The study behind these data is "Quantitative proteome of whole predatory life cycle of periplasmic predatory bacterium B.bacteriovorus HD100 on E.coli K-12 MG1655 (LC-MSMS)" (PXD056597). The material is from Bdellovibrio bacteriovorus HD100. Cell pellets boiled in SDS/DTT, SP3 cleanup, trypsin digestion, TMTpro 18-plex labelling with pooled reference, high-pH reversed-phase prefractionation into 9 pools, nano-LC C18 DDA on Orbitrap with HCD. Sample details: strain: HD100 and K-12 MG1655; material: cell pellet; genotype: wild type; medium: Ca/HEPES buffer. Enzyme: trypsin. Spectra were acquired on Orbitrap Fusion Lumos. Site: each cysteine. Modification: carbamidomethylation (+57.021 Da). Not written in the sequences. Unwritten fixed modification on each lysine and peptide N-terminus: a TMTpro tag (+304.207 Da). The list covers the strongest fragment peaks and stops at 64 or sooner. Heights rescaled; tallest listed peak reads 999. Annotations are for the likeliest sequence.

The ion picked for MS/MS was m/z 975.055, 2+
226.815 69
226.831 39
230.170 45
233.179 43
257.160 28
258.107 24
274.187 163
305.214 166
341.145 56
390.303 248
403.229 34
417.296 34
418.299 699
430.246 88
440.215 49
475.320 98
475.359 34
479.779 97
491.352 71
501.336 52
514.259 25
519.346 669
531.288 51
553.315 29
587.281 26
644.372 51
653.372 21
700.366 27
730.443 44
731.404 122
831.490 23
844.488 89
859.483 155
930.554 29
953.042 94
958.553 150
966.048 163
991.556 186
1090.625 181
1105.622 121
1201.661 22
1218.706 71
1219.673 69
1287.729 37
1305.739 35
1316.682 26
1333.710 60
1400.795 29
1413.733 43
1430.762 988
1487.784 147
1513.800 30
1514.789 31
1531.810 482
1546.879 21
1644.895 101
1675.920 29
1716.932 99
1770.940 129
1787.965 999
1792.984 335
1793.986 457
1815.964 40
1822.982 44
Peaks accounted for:
274.187 → y(2) +VR
403.229 → y(3) +E
531.288 → y(4) +Q
644.372 → y(5) +I
731.404 → y(6) +S
844.488 → y(7) +L
991.556 → y(8) +F
1090.625 → y(9) +V
1219.673 → y(10) +E
1333.710 → y(11) +N
1430.762 → y(12) +P
1531.810 → y(13) +T
418.299 → b(1) +L
519.346 → b(2) +T
730.443 → b(4) +PN
859.483 → b(5) +E
958.553 → b(6) +V
1105.622 → b(7) +F
1218.706 → b(8) +L
1305.739 → b(9) +S
1546.879 → b(11) +IQ
1675.920 → b(12) +E
257.160 → y(2)-NH3
514.259 → y(4)-NH3
1316.682 → y(11)-NH3
1413.733 → y(12)-NH3
1513.800 → y(13)-H2O
1514.789 → y(13)-NH3
501.336 → b(2)-H2O
1287.729 → b(9)-H2O
390.303 → a(1)
491.352 → a(2)
831.490 → a(5)
930.554 → a(6)
966.048 → precursor-H2O^2+
258.107 → internal-QE
341.145 → internal-PNE
440.215 → internal-PNEV
587.281 → internal-PNEVF
700.366 → internal-PNEVFL
305.214 → cleaved tag
Match: LTPNEVFLSIQEVR
Assignment confidence: 0.99
PTMs: only the fixed ones
Elemental formula: C82[13C]7H146N20[15N]2O26
Calculated monoisotopic mass: 1948.0954 Da
Bonds covered: 12 of 13
Taxon: Bdellovibrio bacteriovorus
Neutral mass: 1948.095 Da
Residues whose order the peaks leave open: V13-R14